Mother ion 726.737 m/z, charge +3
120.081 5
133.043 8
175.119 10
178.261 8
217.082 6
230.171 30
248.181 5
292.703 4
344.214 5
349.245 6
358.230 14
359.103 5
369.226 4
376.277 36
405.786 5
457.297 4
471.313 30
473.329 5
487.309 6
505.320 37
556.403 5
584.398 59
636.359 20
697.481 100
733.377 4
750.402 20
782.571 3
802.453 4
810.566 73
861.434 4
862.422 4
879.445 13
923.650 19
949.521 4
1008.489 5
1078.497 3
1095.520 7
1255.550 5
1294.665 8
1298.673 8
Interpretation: (+229.16)-QLILLLC(+57.02)SEENMEK(+229.16)
Conf.: almost certain, 99%
PTMs: a TMT 6/10/11-plex tag on the N-terminus, carbamidomethylation on C7 and a TMT 6/10/11-plex tag on K14; Chemical formula: C89[13C]8H166N20[15N]2O29S2; Calculated mass: 2177.1842 Da; Backbone bonds with an ion: 13 of 13; Source protein: Leucine-rich PPR motif-containing protein, mitochondrial (Lrpprc, G3GV47); Species: Cricetulus griseus; Measured neutral mass: 2177.189 Da
Fragment ions: b4 at 697.48, b5 at 810.57, b3 at 584.40, y2 at 505.32, y1 at 376.28, b2 at 471.31, intact tag at 230.17, y3 at 636.36, y4 at 750.40, b6 at 923.65, b1 at 358.23, y5 at 879.45, immonium C(cam) at 133.04, y7 at 1095.52, y2-H2O at 487.31, internal-SE at 217.08, a3 at 556.40, y8 at 1255.55, y6 at 1008.49, y4-NH3 at 733.38, y5-H2O at 861.43, y5-NH3 at 862.42, y7-NH3 at 1078.50, a5 at 782.57

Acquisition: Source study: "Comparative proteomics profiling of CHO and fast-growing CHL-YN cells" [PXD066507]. The sample was obtained from Cricetulus griseus. Recorded for this sample: tmt channels: CHO-K1-IgG cells, CHL-YN-IgG cells, lung tissue (triplicates); fraction: 24. Enzyme used for proteolysis: trypsin. For these measurements the instrument was Orbitrap Fusion Lumos and fragmentation was done by HCD.